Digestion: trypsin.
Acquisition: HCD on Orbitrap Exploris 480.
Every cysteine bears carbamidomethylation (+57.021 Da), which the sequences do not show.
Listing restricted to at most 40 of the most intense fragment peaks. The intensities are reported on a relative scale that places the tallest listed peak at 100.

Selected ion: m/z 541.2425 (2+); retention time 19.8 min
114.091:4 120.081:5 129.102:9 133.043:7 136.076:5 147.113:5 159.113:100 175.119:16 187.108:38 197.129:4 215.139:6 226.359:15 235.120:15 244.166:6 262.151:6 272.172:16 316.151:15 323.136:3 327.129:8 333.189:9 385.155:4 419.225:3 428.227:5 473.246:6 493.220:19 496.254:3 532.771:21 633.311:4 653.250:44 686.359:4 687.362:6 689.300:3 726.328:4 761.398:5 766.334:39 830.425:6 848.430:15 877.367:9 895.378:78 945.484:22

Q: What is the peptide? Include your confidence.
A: SVELCCASR
ID confidence: 99%

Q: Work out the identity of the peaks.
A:
159.113  a2
895.378  y7
653.250  y5
766.334  y6
187.108  b2
493.220  y4
175.119  y1
316.151  b3
877.367  y7-H2O
333.189  y3
327.129  y5²⁺
133.043  immonium C(cam)
262.151  y2

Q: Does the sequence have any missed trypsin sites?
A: None.

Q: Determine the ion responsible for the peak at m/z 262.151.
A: The peak at m/z 262.151 is the ion y2, which here means the last 2 residues (SR), charge 1+.